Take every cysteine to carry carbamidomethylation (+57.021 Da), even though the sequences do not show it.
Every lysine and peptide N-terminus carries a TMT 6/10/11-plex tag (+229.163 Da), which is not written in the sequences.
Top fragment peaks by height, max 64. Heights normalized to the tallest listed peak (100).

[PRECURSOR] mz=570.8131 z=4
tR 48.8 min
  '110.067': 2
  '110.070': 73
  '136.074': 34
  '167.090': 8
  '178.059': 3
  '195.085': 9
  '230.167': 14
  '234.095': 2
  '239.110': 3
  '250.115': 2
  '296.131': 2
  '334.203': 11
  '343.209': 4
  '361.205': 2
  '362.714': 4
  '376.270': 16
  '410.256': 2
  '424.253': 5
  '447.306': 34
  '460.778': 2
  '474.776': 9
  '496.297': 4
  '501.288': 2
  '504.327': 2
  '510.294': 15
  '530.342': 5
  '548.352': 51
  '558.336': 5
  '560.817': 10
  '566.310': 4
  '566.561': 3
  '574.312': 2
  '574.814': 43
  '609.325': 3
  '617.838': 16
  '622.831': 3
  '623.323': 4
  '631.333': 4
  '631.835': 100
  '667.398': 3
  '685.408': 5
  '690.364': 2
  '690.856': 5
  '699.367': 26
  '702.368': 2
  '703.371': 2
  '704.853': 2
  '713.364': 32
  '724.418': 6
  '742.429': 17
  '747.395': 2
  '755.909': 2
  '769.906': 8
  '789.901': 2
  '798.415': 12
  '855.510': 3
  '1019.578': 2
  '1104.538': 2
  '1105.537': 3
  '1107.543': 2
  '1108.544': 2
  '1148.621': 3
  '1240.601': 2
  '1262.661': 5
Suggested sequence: MKETAENYLGHTAK (confident)
Modifications: only the fixed ones | Chemical formula: C92[13C]12H169N22[15N]3O29S | Calculated mass: 2279.2552 Da | Precursor error: -14.0 ppm | Intensity explained: 84% | Cleavages seen: 12 of 13 | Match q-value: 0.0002 | Source protein: Stress-70 protein, mitochondrial (Hspa9, P38647) | Position in protein: 174-187 | Taxon: Mus musculus | Neutral mass: 2279.223 Da | Stretches of unproven order: K2-E3
What each peak is:
- 376.270: y1+
- 447.306: y2+
- 548.352: y3+
- 685.408: y4+
- 343.209: y4++
- 742.429: y5+
- 855.510: y6+
- 631.333: y9++
- 361.205: b1+
- 424.253: b3++
- 474.776: b4++
- 1019.578: b5+
- 510.294: b5++
- 1148.621: b6+
- 574.814: b6++
- 1262.661: b7+
- 631.835: b7++
- 713.364: b8++
- 769.906: b9++
- 798.415: b10++
- 530.342: y3-H2O+
- 667.398: y4-H2O+
- 334.203: y4-H2O++
- 724.418: y5-H2O+
- 362.714: y5-H2O++
- 501.288: b5-H2O++
- 622.831: b7-H2O++
- 623.323: b7-NH3++
- 704.853: b8-NH3++
- 789.901: b10-NH3++
- 566.310: precursor-H2O++++
- 566.561: precursor-NH3++++
- 167.090: int GH-CO
- 195.085: int GH
- 239.110: int HT
- 296.131: int GHT
- 110.070: imm(H)
- 136.074: imm(Y)
- 230.167: intact tag

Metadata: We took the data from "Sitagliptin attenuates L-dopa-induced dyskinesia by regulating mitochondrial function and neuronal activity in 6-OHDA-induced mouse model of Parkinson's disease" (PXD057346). The sample under study is from Mus musculus. Sample conditions: run type: fraction series; material: striatum; mixed conditions: vehicle + L-dopa and sitagliptin + L-dopa; fraction: fraction 09. The digestion used trypsin. Instrument: Orbitrap Exploris 240, HCD.